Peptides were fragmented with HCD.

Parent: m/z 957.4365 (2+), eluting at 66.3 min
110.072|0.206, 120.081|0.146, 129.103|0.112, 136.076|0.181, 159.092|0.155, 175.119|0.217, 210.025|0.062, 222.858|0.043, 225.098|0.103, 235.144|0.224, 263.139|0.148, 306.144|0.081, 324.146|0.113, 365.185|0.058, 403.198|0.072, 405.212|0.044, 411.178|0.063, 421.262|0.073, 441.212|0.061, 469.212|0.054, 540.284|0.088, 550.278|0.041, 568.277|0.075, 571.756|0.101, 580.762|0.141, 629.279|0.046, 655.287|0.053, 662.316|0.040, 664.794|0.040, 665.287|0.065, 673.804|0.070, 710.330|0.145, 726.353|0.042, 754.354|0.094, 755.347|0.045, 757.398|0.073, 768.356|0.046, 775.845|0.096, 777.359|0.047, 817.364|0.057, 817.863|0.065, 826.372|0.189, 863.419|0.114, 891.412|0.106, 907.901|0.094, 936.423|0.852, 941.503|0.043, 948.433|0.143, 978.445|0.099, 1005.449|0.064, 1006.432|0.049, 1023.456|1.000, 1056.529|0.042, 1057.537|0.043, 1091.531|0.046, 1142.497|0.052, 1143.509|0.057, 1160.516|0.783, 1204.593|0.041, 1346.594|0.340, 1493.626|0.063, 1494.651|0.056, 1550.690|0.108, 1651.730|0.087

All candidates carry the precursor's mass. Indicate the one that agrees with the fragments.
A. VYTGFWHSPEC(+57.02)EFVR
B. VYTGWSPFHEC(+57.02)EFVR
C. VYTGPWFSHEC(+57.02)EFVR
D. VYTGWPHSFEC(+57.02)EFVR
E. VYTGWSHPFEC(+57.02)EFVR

The answer is A, VYTGFWHSPEC(+57.02)EFVR. b and y ions matched in the spectrum: 19 for A, 10 for B, 10 for C, 10 for D and 10 for E.

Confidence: near certain
Annotation: imm H 110.072, imm F 120.081, imm Y 136.076, imm W 159.092, y1 175.119, int(HS) 225.098, a2 235.144, b2 263.139, int(TGF) 306.144, int(WH) 324.146, b4-18 403.198, int(WHS) 411.178, a5 540.284, b5 568.277, y9-18(2+) 571.756, y9(2+) 580.762, y10-18(2+) 664.794, y10-17(2+) 665.287, y10(2+) 673.804, y5 710.330, b6 754.354, y12(2+) 775.845, y13-18(2+) 817.364, y13-17(2+) 817.863, y13(2+) 826.372, a7 863.419, b7 891.412, y14(2+) 907.901, y7 936.423, precursor-18(2+) 948.433, b8 978.445, y8-18 1005.449, y8-17 1006.432, y8 1023.456, y9-18 1142.497, y9-18 13C 1143.509, y9 1160.516, y10 1346.594, b12 1493.626, y12 1550.690, y13 1651.730